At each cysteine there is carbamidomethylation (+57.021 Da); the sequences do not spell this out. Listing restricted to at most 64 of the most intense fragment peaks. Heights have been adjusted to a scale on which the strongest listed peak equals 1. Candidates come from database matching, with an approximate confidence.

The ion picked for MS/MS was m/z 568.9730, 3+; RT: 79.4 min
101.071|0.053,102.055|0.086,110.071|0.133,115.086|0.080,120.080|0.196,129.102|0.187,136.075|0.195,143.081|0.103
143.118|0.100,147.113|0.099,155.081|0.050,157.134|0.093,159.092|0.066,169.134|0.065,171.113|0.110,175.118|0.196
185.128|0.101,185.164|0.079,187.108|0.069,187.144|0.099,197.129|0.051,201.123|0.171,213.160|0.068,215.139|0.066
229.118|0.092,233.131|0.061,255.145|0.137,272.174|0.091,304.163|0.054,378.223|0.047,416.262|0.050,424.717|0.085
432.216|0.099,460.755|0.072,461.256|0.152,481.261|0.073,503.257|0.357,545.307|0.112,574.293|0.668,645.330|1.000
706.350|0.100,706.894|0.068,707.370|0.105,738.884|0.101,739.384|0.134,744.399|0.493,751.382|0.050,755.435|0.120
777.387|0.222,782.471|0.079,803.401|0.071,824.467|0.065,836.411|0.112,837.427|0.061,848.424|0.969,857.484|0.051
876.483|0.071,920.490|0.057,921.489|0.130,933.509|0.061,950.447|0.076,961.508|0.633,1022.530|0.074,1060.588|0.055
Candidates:
* ASEHPLAAAIVAAAQER - confident, 99%
Formula: C73H121N23O24 | Bond coverage: 10 of 16
Assignments: y6 at 645.330, b9 at 848.424, y5 at 574.293, b10 at 961.508, y7 at 744.399, y4 at 503.257, b8 at 777.387, y1 at 175.118, imm H at 110.071, int VA at 171.113, int AA at 143.081, int LA at 185.128, int VA-CO at 143.118, b7 at 706.350, y3 at 432.216, int LA-CO at 157.134, imm E at 102.055, b9(2+) at 424.717, int AA-CO at 115.086, int IV-CO at 185.164, b10(2+) at 481.261, int IV at 213.160, a10 at 933.509, y2 at 304.163, imm Q at 101.071, y8 at 857.484

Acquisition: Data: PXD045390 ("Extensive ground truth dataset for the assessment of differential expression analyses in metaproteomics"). Digested with trypsin. Run on Orbitrap Exploris 480, fragmented with HCD.